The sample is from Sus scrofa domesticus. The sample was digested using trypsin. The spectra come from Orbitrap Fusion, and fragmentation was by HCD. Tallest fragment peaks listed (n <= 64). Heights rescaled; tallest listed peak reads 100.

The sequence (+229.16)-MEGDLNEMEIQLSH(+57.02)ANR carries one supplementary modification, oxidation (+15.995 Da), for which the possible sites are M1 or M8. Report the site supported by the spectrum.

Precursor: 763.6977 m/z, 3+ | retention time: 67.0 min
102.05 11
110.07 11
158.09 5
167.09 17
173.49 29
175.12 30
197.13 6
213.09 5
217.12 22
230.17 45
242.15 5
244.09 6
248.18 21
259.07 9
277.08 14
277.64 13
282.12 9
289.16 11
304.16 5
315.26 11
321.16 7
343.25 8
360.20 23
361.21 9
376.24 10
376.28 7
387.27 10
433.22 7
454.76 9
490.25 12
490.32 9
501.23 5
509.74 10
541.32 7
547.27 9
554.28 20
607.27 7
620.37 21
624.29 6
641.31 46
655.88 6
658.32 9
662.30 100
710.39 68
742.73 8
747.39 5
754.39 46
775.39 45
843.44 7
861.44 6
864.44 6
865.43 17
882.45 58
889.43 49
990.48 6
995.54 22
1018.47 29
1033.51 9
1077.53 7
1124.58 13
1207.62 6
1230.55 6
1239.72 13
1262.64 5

Placement on M8 fits b4+ at 662.30, b5+ at 775.39 and b6+ at 889.43; placement on M1 does not. The modification is assigned to M8: (+229.16)-MEGDLNEM(+15.99)EIQLSH(+57.02)ANR.

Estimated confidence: fairly high, 90%
What each peak is: 662.30 = b4+; 882.45 = y7+; 889.43 = b6+; 641.31 = y5+; 754.39 = y6+; 230.17 = cleaved tag; 775.39 = b5+; 175.12 = y1+; 1018.47 = b7+; 360.20 = y3+; 995.54 = y8+; 554.28 = y4+; 865.43 = y7-NH3+; 277.08 = internal EM(+15.99); 1124.58 = y9+; 277.64 = y4++; 490.25 = b2+; 289.16 = y2+; 102.05 = imm E; 110.07 = imm H; 259.07 = internal EM(+15.99)-H2O; 361.21 = b1+; 547.27 = b3+; 282.12 = internal SH(+57.02); 433.22 = y7-NH3++; 321.16 = y5++; 244.09 = internal NE; 1207.62 = y10-CH4SO+; 1230.55 = b9-CH4SO+; 864.44 = y7-H2O+; 624.29 = y5-NH3+; 747.39 = a5+; 242.15 = internal IQ; 158.09 = y1-NH3+